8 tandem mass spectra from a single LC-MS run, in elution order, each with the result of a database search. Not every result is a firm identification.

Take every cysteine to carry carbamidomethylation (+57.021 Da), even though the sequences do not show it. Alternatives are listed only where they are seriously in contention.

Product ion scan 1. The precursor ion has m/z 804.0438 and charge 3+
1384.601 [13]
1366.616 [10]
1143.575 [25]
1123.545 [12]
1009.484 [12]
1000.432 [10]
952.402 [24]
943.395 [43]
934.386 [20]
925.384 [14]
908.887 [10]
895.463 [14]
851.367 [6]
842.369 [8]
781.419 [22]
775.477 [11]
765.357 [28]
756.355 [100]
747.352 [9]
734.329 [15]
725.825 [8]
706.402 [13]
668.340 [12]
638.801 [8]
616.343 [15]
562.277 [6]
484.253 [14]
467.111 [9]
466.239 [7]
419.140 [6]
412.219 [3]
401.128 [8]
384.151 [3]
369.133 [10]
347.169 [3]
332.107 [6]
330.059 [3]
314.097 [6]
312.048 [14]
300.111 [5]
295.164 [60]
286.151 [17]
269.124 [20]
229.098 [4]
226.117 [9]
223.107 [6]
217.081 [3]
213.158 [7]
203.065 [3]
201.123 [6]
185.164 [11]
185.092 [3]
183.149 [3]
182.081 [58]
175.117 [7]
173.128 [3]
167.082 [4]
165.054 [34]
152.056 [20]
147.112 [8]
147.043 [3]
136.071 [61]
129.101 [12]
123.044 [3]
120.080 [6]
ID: ERPTPSLNNNCTTSEDSLVLY
Conf.: 99%
Modifications: only the fixed ones; Calculated monoisotopic mass: 2409.1118 Da; Precursor error: -0.9 ppm; Backbone bonds with an ion: 11 of 20
Peak labels:
| m/z | ion |
|---|---|
| 295.164 | y2 |
| 182.081 | y1 |
| 943.395 | b17-H2O²⁺ |
| 952.402 | b17²⁺ |
| 781.419 | b7 |
| 269.124 | b2-NH3 |
| 286.151 | b2 |
| 734.329 | b13-H2O²⁺ |
| 484.253 | b4 |
| 895.463 | b8 |
| 668.340 | b6 |
| 1123.545 | b10 |
| 185.164 | int(LV-CO) |
| 908.887 | b16²⁺ |
| 1366.616 | b12-H2O |
| 1000.432 | b18-NH3²⁺ |
| 842.369 | b15-H2O²⁺ |
| 213.158 | int(LV) |
| 466.239 | b4-H2O |
| 332.107 | int(SED) |
| 201.123 | int(SL) |
| 314.097 | int(SED-H2O) |
| 851.367 | b15²⁺ |
| 562.277 | b10²⁺ |
| 419.140 | int(SEDS) |
| 167.082 | int(PS-H2O) |
| 173.128 | int(SL-CO) |
| 185.092 | int(PS) |
| 217.081 | int(SE) |
| 412.219 | int(PSLN) |
| 203.065 | int(DS) |

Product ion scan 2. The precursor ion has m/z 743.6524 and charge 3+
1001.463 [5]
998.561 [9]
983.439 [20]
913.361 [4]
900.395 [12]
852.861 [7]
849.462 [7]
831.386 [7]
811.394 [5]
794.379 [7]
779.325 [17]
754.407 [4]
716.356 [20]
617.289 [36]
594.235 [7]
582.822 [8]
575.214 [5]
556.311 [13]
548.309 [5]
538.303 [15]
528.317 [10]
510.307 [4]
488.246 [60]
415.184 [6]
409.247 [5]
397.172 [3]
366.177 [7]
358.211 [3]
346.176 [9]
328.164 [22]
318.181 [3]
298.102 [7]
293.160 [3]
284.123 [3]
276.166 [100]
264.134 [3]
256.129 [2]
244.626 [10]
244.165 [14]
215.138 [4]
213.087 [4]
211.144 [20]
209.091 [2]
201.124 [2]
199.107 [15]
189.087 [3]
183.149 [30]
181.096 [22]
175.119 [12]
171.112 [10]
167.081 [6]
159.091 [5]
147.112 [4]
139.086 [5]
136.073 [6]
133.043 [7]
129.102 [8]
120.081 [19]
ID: PLPTFPTSECTS[Phospho]DVEPDTR
Conf.: 85%
Lower-ranked matches: PLPTFPTSECT[Phospho]SDVEPDTR (10%)
Modifications: phosphorylation on S12; Calculated monoisotopic mass: 2227.9344 Da; Precursor error: +0.4 ppm; Backbone bonds with an ion: 10 of 18
Peak labels for the leading candidate:
| m/z | ion |
|---|---|
| 276.166 | y2 |
| 488.246 | y4 |
| 617.289 | y5 |
| 183.149 | a2 |
| 181.096 | int(PT-H2O) |
| 328.164 | int(PTF-H2O) |
| 716.356 | y6 |
| 211.144 | b2 |
| 120.081 | imm F |
| 199.107 | int(PT) |
| 538.303 | b5-H2O |
| 556.311 | b5 |
| 175.119 | y1 |
| 900.395 | y8-H3PO4 |
| 244.626 | y4²⁺ |
| 171.112 | int(PT-CO) |
| 528.317 | a5 |
| 346.176 | int(PTF) |
| 831.386 | y7 |
| 133.043 | imm C(cam) |
| 415.184 | int(PTSE) |
| 575.214 | int(PTSEC) |
| 409.247 | b4 |
| 1001.463 | y9-H3PO4 |
| 213.087 | int(PD) |
| 754.407 | b7 |
| 189.087 | int(TS) |

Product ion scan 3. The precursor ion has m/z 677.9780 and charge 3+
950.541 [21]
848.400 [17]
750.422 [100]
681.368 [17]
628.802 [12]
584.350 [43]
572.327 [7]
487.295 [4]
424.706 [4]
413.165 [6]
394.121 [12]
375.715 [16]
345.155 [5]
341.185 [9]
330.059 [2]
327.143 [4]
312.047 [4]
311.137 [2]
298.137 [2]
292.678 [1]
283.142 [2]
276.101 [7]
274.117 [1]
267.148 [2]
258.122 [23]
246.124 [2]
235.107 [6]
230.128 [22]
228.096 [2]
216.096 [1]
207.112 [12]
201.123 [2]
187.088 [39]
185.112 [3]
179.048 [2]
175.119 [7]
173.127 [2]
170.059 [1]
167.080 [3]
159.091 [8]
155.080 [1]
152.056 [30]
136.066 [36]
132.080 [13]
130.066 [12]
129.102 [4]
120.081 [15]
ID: AWSFYDDVTVPS[Phospho]PPSKR
Conf.: 90%
Modifications: phosphorylation on S12; Calculated monoisotopic mass: 2030.9139 Da; Precursor error: -0.9 ppm; Backbone bonds with an ion: 6 of 16
Peak labels:
| m/z | ion |
|---|---|
| 750.422 | y7-H3PO4 |
| 584.350 | y5 |
| 258.122 | b2 |
| 230.128 | a2 |
| 950.541 | y9-H3PO4 |
| 848.400 | y7 |
| 375.715 | y7-H3PO4²⁺ |
| 120.081 | imm F |
| 207.112 | int(SF-CO) |
| 394.121 | int(YDD) |
| 159.091 | imm W |
| 175.119 | y1 |
| 235.107 | int(SF) |
| 345.155 | b3 |
| 487.295 | y4 |
| 327.143 | b3-H2O |
| 424.706 | y7²⁺ |
| 283.142 | int(FY-CO) |
| 201.123 | int(VT) |
| 311.137 | int(FY) |
| 173.127 | int(VT-CO) |
| 246.124 | int(WS-CO) |
| 292.678 | y5²⁺ |
| 274.117 | int(WS) |

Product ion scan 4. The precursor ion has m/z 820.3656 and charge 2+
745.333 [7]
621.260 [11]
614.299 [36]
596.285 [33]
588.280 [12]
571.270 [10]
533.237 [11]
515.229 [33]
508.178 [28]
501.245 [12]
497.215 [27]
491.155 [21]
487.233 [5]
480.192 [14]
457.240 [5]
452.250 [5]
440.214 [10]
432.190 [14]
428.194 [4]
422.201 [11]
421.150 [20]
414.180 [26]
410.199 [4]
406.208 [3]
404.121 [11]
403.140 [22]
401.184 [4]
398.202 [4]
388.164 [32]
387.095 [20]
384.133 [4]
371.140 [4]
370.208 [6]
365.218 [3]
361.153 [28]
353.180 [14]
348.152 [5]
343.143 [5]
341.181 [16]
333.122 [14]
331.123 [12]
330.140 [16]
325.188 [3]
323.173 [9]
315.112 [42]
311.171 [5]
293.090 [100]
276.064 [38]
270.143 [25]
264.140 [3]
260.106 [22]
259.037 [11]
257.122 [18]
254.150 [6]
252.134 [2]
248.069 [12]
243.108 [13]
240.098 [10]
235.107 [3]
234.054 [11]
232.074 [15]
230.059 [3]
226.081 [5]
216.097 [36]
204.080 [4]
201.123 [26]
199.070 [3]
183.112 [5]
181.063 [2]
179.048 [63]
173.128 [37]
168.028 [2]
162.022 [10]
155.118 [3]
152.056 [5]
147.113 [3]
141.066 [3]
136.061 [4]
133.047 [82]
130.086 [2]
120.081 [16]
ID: SLCATVMQQLSQNC
Conf.: 99%
Modifications: only the fixed ones; Calculated monoisotopic mass: 1638.7164 Da; Precursor error: +0.2 ppm; Backbone bonds with an ion: 9 of 13
Peak labels:
| m/z | ion |
|---|---|
| 293.090 | y2 |
| 179.048 | y1 |
| 315.112 | int(CAT-H2O) |
| 276.064 | y2-NH3 |
| 173.128 | a2 |
| 614.299 | b6-H2O |
| 216.097 | int(SQ) |
| 515.229 | b5-H2O |
| 388.164 | int(MQQ) |
| 361.153 | b3 |
| 508.178 | y4 |
| 414.180 | b4-H2O |
| 201.123 | b2 |
| 403.140 | y3-H2O |
| 260.106 | int(MQ) |
| 491.155 | y4-NH3 |
| 421.150 | y3 |
| 257.122 | int(QQ) |
| 330.140 | int(SQN) |
| 232.074 | int(CA) |
| 333.122 | int(CAT) |
| 432.190 | b4 |
| 243.108 | int(QN) |
| 501.245 | int(MQQL) |
| 621.260 | y5 |
| 533.237 | b5 |
| 404.121 | y3-NH3 |
| 745.333 | b7-H2O |
| 370.208 | int(QQL) |
| 487.233 | int(VMQQ) |
| 183.112 | b2-H2O |
| 457.240 | int(QQLS) |
| 343.143 | b3-H2O |
| 204.080 | int(CA-CO) |

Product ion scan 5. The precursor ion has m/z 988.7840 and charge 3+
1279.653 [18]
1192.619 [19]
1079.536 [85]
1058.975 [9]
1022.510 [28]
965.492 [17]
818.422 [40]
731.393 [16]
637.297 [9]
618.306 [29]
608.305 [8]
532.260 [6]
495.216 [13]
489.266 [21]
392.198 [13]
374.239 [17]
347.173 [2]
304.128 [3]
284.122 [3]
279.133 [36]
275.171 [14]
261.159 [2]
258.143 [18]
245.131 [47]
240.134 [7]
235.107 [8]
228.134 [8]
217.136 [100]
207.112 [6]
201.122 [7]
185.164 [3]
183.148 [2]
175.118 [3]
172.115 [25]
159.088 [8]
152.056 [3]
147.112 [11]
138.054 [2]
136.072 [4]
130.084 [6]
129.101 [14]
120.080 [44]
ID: MLFSSALVSSHS[Phospho]DNESLGGFSIEDVQK
Conf.: 35%
Lower-ranked matches: MLFSSALVS[Phospho]SHSDNESLGGFSIEDVQK (35%); MLFSSALVSS[Phospho]HSDNESLGGFSIEDVQK (25%)
Peak labels for the leading candidate:
| m/z | ion |
|---|---|
| 217.136 | a2 |
| 1079.536 | y10 |
| 245.131 | b2 |
| 120.080 | imm F |
| 818.422 | y7 |
| 618.306 | y5 |
| 1022.510 | y9 |
| 489.266 | y4 |
| 1192.619 | y11 |
| 258.143 | y2-NH3 |
| 1279.653 | y12 |
| 965.492 | y8 |
| 374.239 | y3 |
| 731.393 | y6 |
| 129.101 | y1-H2O |
| 275.171 | y2 |
| 392.198 | b3 |
| 147.112 | y1 |
| 637.297 | b6 |
| 235.107 | int(FS) |
| 228.134 | int(VQ) |
| 201.122 | int(SL) |
| 130.084 | y1-NH3 |
| 207.112 | int(FS-CO) |
| 261.159 | int(LF) |

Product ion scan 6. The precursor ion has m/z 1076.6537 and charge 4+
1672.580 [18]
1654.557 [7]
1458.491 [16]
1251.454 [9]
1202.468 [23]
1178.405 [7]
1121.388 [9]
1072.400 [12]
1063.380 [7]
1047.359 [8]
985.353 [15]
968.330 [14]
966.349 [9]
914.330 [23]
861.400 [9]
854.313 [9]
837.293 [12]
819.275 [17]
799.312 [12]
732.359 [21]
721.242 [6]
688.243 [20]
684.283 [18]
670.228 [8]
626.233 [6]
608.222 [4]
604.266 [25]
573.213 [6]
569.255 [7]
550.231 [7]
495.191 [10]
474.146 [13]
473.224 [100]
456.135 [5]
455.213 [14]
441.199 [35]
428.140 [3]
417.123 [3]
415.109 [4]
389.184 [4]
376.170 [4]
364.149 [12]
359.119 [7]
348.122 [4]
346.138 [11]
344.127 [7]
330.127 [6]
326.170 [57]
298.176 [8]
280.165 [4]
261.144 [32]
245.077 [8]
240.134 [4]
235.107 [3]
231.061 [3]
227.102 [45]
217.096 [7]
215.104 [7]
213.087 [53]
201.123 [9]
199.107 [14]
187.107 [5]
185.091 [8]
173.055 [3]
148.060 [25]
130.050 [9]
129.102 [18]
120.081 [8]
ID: FSEMMNNM[Oxidation]GGDEDVDLPEVDGADDDSQDS[Phospho]DDEKMPDLE via the M+1 peak
Conf.: 65%
Lower-ranked matches: FSEMMNNM[Oxidation]GGDEDVDLPEVDGADDDS[Phospho]QDSDDEKMPDLE via the M+1 peak (25%)
Peak labels for the leading candidate:
| m/z | ion |
|---|---|
| 473.224 | y4 |
| 326.170 | int(DLP) |
| 441.199 | int(PEVD) |
| 261.144 | y2 |
| 148.060 | y1 |
| 604.266 | y5 |
| 1202.468 | y22-H3PO4²⁺ |
| 732.359 | y6 |
| 455.213 | y4-H2O |
| 837.293 | b7-NH3 |
| 364.149 | b3 |
| 346.138 | b3-H2O |
| 495.191 | b4 |
| 130.050 | y1-H2O |
| 861.400 | y7 |
| 1251.454 | y22²⁺ |
| 854.313 | b7 |
| 120.081 | imm F |
| 569.255 | int(PEVDGA) |
| 217.096 | b2-H2O |
| 344.127 | int(MPD) |
| 359.119 | int(GGDE) |
| 626.233 | b5 |
| 330.127 | int(DVD) |
| 348.122 | int(SEM) |
| 608.222 | b5-H2O |
| 376.170 | y3 |
| 389.184 | int(EKM) |
| 235.107 | b2 |
| 417.123 | int(GDED) |

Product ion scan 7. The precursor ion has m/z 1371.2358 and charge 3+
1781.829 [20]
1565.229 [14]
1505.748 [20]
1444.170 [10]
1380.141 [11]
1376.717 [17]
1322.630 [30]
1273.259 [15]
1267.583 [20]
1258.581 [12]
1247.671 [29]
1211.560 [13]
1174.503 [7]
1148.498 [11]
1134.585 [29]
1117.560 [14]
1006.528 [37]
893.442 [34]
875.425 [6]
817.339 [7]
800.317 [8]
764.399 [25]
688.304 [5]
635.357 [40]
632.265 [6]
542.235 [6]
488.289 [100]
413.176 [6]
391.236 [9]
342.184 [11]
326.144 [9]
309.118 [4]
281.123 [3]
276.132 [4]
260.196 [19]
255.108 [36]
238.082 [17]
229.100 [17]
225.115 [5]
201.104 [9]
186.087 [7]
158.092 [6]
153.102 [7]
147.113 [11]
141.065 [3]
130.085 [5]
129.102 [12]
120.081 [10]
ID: NAS[Phospho]ASFQELEDKKELS[Phospho]EES[Phospho]EDEELQLEEFPMLK
Conf.: 65%
Lower-ranked matches: NASAS[Phospho]FQELEDKKELS[Phospho]EES[Phospho]EDEELQLEEFPMLK (25%)
Peak labels for the leading candidate:
| m/z | ion |
|---|---|
| 488.289 | y4 |
| 635.357 | y5 |
| 1006.528 | y8 |
| 255.108 | b3-H3PO4 |
| 893.442 | y7 |
| 1247.671 | y10 |
| 1134.585 | y9 |
| 764.399 | y6 |
| 1505.748 | y12 |
| 260.196 | y2 |
| 229.100 | int(PM) |
| 1376.717 | y11 |
| 1117.560 | y9-NH3 |
| 129.102 | y1-H2O |
| 342.184 | int(PML) |
| 147.113 | y1 |
| 120.081 | imm F |
| 201.104 | int(PM-CO) |
| 326.144 | b4-H3PO4 |
| 391.236 | y3 |
| 186.087 | b2 |
| 817.339 | b8-H3PO4 |
| 1174.503 | b11-H3PO4 |
| 158.092 | a2 |
| 413.176 | b5-H3PO4 |
| 688.304 | b7-H3PO4 |
| 130.085 | y1-NH3 |
| 276.132 | int(FQ) |

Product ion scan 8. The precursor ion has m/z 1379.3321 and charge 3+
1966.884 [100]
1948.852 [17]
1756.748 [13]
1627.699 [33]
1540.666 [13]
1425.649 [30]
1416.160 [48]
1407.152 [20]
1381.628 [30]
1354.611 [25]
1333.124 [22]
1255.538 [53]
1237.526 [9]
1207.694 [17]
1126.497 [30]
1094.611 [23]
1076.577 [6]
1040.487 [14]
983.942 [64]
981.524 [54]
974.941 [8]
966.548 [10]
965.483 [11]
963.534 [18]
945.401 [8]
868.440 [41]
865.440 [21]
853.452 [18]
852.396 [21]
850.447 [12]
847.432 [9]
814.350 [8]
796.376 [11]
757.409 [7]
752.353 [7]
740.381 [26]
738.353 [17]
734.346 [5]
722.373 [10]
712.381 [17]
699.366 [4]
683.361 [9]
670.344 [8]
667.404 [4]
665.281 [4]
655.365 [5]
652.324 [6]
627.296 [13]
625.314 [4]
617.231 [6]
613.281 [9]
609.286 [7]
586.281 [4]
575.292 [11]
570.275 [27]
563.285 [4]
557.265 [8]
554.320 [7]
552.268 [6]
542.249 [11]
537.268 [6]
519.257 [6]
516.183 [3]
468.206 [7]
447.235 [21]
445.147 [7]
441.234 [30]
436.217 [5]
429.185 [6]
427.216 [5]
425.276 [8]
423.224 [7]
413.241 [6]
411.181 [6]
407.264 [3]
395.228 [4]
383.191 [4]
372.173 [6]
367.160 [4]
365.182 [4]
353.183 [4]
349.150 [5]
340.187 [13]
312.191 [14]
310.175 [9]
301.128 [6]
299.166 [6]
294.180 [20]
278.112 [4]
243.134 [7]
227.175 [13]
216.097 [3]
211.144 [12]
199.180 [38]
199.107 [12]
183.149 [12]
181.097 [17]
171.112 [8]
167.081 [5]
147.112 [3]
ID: IIPTLEEGLQLPSPTATSQLPLES[Phospho]DAVECLN[Deamidated]YQHYK
Conf.: 90%
Modifications: phosphorylation on S24 and deamidation on N31; Calculated monoisotopic mass: 4134.9749 Da; Precursor error: -0.1 ppm; Backbone bonds with an ion: 17 of 35
Peak labels:
| m/z | ion |
|---|---|
| 1255.538 | y9 |
| 1416.160 | y25-H3PO4²⁺ |
| 199.180 | a2 |
| 441.234 | int(PTLE) |
| 1126.497 | y8 |
| 1425.649 | y11 |
| 570.275 | int(PTLEE) |
| 1354.611 | y10 |
| 1094.611 | b10 |
| 447.235 | y3 |
| 294.180 | int(IPT-H2O) |
| 853.452 | b8 |
| 738.353 | y5 |
| 1207.694 | b11 |
| 1948.852 | y16-H3PO4 |
| 312.191 | int(IPT) |
| 340.187 | int(PLE) |
| 1540.666 | y12 |
| 627.296 | int(PTLEEG) |
| 227.175 | b2 |
| 575.292 | y4 |
| 966.548 | b9 |
| 310.175 | y2 |
| 1237.526 | y9-H2O |
| 974.941 | y16-H3PO4²⁺ |
| 425.276 | b4 |
| 429.185 | int(YQH) |
| 372.173 | int(LEE) |
| 383.191 | int(PSPT) |
| 586.281 | int(PTATSQ) |
| 667.404 | b6 |
| 395.228 | int(LPSP) |
| 407.264 | b4-H2O |
| 147.112 | y1 |

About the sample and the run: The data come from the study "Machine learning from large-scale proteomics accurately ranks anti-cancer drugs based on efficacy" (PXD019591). Species: Homo sapiens. The sample: material: cancer cell line. Digestion was done with trypsin. Run on Q Exactive Plus.